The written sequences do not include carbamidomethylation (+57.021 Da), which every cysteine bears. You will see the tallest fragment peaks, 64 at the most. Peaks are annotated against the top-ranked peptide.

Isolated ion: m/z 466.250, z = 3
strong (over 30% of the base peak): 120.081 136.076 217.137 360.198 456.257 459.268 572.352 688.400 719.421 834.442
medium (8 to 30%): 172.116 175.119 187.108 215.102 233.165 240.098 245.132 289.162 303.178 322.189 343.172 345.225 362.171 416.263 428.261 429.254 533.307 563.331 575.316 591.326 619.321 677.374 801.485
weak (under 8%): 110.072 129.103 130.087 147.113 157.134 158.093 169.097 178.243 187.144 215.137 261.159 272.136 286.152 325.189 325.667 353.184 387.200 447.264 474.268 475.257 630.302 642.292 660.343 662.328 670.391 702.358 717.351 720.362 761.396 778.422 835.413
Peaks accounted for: 120.081 immonium F, 456.257 b4, 136.076 immonium Y, 343.172 b3, 175.119 y1, 416.263 y3, 619.321 b5, 303.178 y2, 563.331 y4, 677.374 y5, 591.326 a5, 428.261 a4, 778.422 y6, 761.396 y6-NH3, 286.152 y2-NH3, 660.343 y5-NH3, 158.093 y1-NH3, 702.358 b6-H2O, 720.362 b6
Leading candidate: RGEIYTNFIQR
Probability correct: 99%
Other candidates: -
Modifications: none
Monoisotopic mass: 1395.7259 Da
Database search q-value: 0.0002
Neutral mass: 1395.728 Da
Order not shown by the fragments: R1-E3
Probably mixed in: MILTEGIR/2 at m/z 466.77, with 245.132 b2, 345.225 y3, 459.268 b4, 474.268 y4, 575.316 y5, 688.400 y6, 801.485 y7

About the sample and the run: Taxonomy: Moorella thermoacetica ATCC 39073. Recorded for this sample: strain: ATCC 39073. Digestion enzyme: trypsin. Recorded with HCD fragmentation (instrument: Orbitrap Fusion Lumos).